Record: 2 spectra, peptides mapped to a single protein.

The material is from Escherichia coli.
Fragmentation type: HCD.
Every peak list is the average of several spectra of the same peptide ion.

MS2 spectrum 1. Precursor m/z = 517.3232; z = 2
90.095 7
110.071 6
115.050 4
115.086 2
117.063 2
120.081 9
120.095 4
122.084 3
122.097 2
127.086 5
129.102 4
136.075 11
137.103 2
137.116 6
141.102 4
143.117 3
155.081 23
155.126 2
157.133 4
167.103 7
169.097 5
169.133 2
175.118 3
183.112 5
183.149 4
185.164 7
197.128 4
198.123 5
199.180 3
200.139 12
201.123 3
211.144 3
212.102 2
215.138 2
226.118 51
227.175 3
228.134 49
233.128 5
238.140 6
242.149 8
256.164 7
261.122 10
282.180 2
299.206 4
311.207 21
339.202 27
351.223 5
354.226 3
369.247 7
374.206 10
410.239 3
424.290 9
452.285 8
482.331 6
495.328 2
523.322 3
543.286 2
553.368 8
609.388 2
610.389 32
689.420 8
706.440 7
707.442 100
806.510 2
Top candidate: GGLVPGALLAR(+10) (99%)
Peak assignments:
90.095 7 ?
110.071 6 ?
115.050 4 b2
115.086 2 ?
117.063 2 ?
120.081 9 ?
120.095 4 ?
122.084 3 ?
122.097 2 ?
127.086 5 ?
129.102 4 ?
136.075 11 ?
137.103 2 ?
137.116 6 ?
141.102 4 ?
143.117 3 ?
155.081 23 ?
155.126 2 ?
157.133 4 ?
167.103 7 ?
169.097 5 ?
169.133 2 ?
175.118 3 ?
183.112 5 ?
183.149 4 ?
185.164 7 ?
197.128 4 ?
198.123 5 ?
199.180 3 ?
200.139 12 a3
201.123 3 ?
211.144 3 ?
212.102 2 ?
215.138 2 ?
226.118 51 internal PGA
227.175 3 ?
228.134 49 b3
233.128 5 ?
238.140 6 ?
242.149 8 internal GAL
256.164 7 y2
261.122 10 ?
282.180 2 ?
299.206 4 ?
311.207 21 ?
339.202 27 internal PGAL
351.223 5 ?
354.226 3 y7(2+)
369.247 7 y3
374.206 10 ?
410.239 3 ?
424.290 9 ?
452.285 8 internal PGALL
482.331 6 y4
495.328 2 ?
523.322 3 internal PGALLA
543.286 2 ?
553.368 8 y5
609.388 2 ?
610.389 32 y6
689.420 8 ?
706.440 7 ?
707.442 100 y7
806.510 2 y8

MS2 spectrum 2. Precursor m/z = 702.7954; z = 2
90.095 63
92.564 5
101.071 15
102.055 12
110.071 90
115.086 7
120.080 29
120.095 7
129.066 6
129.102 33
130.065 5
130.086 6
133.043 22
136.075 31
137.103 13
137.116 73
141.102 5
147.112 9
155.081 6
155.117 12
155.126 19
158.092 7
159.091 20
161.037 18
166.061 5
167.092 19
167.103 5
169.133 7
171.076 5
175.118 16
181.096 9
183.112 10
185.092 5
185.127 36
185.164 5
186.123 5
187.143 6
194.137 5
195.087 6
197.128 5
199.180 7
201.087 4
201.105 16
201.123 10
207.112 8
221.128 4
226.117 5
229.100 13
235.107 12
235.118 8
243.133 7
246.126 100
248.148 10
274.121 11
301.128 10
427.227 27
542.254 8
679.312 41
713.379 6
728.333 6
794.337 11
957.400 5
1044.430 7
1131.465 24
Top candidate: C(cam)ISSYDHDNQR(+10) (99%)
Peak assignments:
90.095 63 ?
92.564 5 ?
101.071 15 imm(Q)
102.055 12 ?
110.071 90 imm(H)
115.086 7 ?
120.080 29 ?
120.095 7 ?
129.066 6 ?
129.102 33 ?
130.065 5 ?
130.086 6 ?
133.043 22 a1
136.075 31 imm(Y)
137.103 13 ?
137.116 73 ?
141.102 5 ?
147.112 9 ?
155.081 6 ?
155.117 12 ?
155.126 19 ?
158.092 7 ?
159.091 20 ?
161.037 18 ?
166.061 5 ?
167.092 19 ?
167.103 5 ?
169.133 7 ?
171.076 5 ?
175.118 16 ?
181.096 9 ?
183.112 10 internal IS-H2O
185.092 5 ?
185.127 36 y1
185.164 5 ?
186.123 5 ?
187.143 6 ?
194.137 5 ?
195.087 6 ?
197.128 5 ?
199.180 7 ?
201.087 4 ?
201.105 16 ?
201.123 10 internal IS
207.112 8 ?
221.128 4 ?
226.117 5 ?
229.100 13 ?
235.107 12 ?
235.118 8 ?
243.133 7 ?
246.126 100 a2
248.148 10 ?
274.121 11 b2
301.128 10 ?
427.227 27 y3
542.254 8 y4
679.312 41 y5
713.379 6 ?
728.333 6 ?
794.337 11 y6
957.400 5 y7
1044.430 7 y8
1131.465 24 y9

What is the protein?
Xanthine-guanine phosphoribosyltransferase (gpt, P0A9M5).

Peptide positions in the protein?
GGLVPGALLAR (38-48), CISSYDHDNQR (59-69).

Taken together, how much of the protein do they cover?
22 of 152 residues; coverage 14%.